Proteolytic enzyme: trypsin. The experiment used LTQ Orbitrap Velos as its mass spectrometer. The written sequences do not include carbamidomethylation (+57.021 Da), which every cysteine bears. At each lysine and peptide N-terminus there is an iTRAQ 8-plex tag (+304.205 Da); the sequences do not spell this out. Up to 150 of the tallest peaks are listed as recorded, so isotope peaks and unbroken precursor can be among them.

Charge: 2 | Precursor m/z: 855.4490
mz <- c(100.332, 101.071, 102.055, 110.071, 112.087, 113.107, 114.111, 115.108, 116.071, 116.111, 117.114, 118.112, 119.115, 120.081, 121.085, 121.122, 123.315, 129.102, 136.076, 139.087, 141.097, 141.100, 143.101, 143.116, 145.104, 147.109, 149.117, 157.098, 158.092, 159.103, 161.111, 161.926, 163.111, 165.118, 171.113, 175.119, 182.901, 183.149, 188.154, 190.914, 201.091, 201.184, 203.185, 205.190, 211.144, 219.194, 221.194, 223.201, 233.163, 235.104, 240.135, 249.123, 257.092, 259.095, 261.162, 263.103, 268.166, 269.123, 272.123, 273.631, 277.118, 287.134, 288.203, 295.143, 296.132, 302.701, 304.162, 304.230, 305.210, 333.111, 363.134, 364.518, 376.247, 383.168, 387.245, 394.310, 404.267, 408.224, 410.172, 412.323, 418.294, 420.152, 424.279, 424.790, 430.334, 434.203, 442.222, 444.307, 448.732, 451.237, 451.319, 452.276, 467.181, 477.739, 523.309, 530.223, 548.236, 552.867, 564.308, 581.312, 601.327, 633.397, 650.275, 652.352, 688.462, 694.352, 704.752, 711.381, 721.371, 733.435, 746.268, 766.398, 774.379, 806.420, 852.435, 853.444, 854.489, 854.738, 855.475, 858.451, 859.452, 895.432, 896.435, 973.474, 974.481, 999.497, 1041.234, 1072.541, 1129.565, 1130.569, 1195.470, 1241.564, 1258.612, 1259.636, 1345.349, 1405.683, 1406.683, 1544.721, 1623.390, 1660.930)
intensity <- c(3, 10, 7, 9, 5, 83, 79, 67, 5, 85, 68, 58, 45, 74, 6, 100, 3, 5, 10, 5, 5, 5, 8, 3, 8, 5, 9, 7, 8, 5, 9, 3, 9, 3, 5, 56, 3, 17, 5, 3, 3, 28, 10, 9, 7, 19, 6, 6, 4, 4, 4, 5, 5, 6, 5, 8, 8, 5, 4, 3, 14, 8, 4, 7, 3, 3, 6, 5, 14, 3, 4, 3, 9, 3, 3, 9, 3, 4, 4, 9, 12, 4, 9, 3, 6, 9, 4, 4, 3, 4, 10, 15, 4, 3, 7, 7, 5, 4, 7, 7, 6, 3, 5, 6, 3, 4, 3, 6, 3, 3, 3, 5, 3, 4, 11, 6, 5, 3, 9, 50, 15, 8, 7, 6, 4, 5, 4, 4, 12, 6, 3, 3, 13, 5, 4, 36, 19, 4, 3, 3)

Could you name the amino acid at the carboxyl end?
R, arginine.

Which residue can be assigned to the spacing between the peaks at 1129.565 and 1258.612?
The gap comes to 129.047. The residue that fits is glutamate (E), residue mass 129.043.

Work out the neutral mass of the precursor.
1708.883 Da, which is the difference m/z − 1.00728 multiplied by 2.

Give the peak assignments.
{"102.055": "imm. E", "112.087": "imm. R-NH3", "113.107": "reporter ion", "114.111": "reporter ion", "115.108": "reporter ion", "116.111": "reporter ion", "117.114": "reporter ion", "118.112": "reporter ion", "119.115": "reporter ion", "121.122": "reporter ion", "158.092": "y1-NH3", "175.119": "y1", "272.123": "int GVD", "287.134": "y2-NH3", "304.162": "y2", "305.210": "cleaved tag", "408.224": "int FFL", "410.172": "int DFF", "424.279": "a1", "434.203": "y3-NH3", "451.237": "y3", "452.276": "b1", "564.308": "y4", "581.312": "b2", "694.352": "y5-NH3", "711.381": "y5", "852.435": "b5", "853.444": "b5 13C", "858.451": "y6", "859.452": "y6 13C", "973.474": "y7", "974.481": "y7 13C", "999.497": "b6", "1072.541": "y8", "1129.565": "y9", "1130.569": "y9 13C", "1241.564": "y10-NH3", "1258.612": "y10", "1259.636": "b8"}

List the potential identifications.
FEGVDFFLFER 99%

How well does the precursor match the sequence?
Calculated m/z 855.4457 implies an error of +3.9 ppm.

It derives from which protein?
Guanylate cyclase domain-containing protein (PHATR_43955, B5Y4W3), residues 528 to 538.